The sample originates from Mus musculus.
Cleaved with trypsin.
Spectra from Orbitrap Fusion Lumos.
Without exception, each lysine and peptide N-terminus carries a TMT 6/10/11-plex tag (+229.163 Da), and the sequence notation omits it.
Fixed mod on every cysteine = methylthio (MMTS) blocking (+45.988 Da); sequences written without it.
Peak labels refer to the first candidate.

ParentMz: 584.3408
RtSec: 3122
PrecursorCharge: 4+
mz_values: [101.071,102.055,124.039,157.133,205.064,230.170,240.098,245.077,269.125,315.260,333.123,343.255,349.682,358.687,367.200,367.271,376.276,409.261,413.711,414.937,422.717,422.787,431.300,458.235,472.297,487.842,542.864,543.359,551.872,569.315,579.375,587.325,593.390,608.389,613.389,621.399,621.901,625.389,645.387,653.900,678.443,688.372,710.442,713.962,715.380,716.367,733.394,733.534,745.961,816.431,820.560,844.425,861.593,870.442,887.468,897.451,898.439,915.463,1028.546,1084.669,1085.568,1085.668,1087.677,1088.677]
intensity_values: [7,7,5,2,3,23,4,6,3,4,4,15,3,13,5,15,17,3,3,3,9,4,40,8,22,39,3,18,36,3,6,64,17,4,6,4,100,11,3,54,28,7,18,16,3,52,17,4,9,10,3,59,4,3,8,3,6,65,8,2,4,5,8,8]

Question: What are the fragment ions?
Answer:
- y(7)-CH4SO++, 621.901
- b(6), 915.463
- b(3), 587.325
- b(5), 844.425
- y(7)++, 653.900
- b(4), 716.367
- y(3)++, 431.300
- y(4)++, 487.842
- y(5)++, 551.872
- y(8)-CH4SO++, 678.443
- intact tag, 230.170
- b(2), 472.297
- y(5)-NH3++, 543.359
- y(8)++, 710.442
- y(6)-CH4SO++, 593.390
- y(1), 376.276
- y(9)-CH4SO++, 713.962
- y(2)++, 367.271
- b(1), 343.255
- y(6)++, 625.389
- a(5), 816.431
- y(9)++, 745.961
- b(7), 1028.546
- a(6), 887.468
- imm(Q), 101.071
- a(4), 688.372
- imm(E), 102.055
- internal ED, 245.077
- b(6)-NH3, 898.439
- b(8), 1085.568
- y(3)-NH3++, 422.787
- y(3), 861.593
- a(1), 315.260
- y(2), 733.534
- internal GM[Oxidation]Q, 333.123
- internal GM[Oxidation], 205.064
- b(3)-H2O, 569.315
- y(7)-NH3++, 645.387
- b(6)-H2O, 897.451

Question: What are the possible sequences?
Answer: IEDEQALGM[Oxidation]QLQKK [very strong, 99%]

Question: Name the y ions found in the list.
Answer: y1, y2, y3, y4, y5, y6, y7, y8 and y9.

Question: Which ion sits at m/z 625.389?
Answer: That's y(6)++ at m/z 625.389, in other words the last 6 residues (MQLQKK), charge 2+.

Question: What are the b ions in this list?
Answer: b1, b2, b3, b4, b5, b6, b7 and b8.